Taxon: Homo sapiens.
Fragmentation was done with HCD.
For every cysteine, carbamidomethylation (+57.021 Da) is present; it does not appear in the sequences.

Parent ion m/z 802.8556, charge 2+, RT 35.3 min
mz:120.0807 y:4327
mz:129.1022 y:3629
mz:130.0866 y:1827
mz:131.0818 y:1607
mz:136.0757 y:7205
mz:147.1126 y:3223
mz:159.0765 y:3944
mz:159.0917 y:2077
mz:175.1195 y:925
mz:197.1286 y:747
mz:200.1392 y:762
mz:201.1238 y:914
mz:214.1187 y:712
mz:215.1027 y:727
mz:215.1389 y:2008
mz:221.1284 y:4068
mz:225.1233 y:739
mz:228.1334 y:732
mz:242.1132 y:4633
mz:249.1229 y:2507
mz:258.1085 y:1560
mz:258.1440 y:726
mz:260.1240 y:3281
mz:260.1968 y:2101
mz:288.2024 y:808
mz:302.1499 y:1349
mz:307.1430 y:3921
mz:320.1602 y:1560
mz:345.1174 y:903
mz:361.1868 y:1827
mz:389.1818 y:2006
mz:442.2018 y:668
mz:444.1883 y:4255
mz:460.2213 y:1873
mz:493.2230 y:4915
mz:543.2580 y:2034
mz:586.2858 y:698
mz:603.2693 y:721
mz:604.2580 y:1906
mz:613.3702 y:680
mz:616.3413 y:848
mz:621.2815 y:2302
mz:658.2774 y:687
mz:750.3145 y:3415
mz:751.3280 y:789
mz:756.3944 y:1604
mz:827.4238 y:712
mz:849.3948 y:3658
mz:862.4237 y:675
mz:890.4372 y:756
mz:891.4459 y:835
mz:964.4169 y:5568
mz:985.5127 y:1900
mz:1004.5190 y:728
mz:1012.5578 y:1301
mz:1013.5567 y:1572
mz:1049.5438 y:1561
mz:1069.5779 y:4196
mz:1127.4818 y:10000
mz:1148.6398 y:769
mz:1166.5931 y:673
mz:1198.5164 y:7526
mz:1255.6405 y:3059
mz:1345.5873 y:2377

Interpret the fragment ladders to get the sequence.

Neutral precursor mass: 1603.697 Da, from m/z 802.8556 at charge 2+.

y series, read from the C-terminus, starting from water plus a proton (19.018):
y1 147.1126: +128.0948 = K
y2 307.1430: +160.0304 = C(+57.02)
y3 493.2230: +186.0800 = W
y4 621.2815: +128.0585 = Q
y6 849.3948: +228.1133 = perhaps D + L/I, or E + V (order unknown)
y7 964.4169: +115.0221 = D
y8 1127.4818: +163.0649 = Y
y9 1198.5164: +71.0346 = A
y10 1345.5873: +147.0709 = F
Beyond the last y ion, up to the whole peptide (MH+): 259.12 = perhaps C(+57.02) + V, or K + M, or M + Q (order unknown)

The b ions, taken from the N-terminus, build up from a proton (1.007):
b2 159.0765: +158.0692 = perhaps A + S, or G + T (order unknown)
b3 260.1240: +101.0475 = T

Putting the steps together: [158.0692 Da]TFAYD[228.1133 Da]QWCK. This is not a full sequence.

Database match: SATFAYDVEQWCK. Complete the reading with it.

SA weighs 158.069, for the gap of 158.0692.
VE weighs 228.111, for the gap of 228.1133.
Peptide mass: 1603.698 Da (calculated).

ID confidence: 99%
Fragment annotation: 120.0807 -> immonium F; 129.1022 -> y1-H2O; 130.0866 -> y1-NH3; 131.0818 -> a2; 136.0757 -> immonium Y; 147.1126 -> y1; 159.0765 -> b2; 159.0917 -> immonium W; 215.1027 -> DV internal; 221.1284 -> TF-CO internal; 242.1132 -> b3-H2O; 249.1229 -> TF internal; 258.1085 -> EQ internal; 260.1240 -> b3; 302.1499 -> ATF-H2O internal; 307.1430 -> y2; 320.1602 -> ATF internal; 389.1818 -> b4-H2O; 444.1883 -> EQW internal; 460.2213 -> b5-H2O; 493.2230 -> y3; 543.2580 -> VEQW internal; 603.2693 -> y4-H2O; 604.2580 -> y4-NH3; 621.2815 -> y4; 849.3948 -> y6; 964.4169 -> y7; 1127.4818 -> y8; 1198.5164 -> y9; 1345.5873 -> y10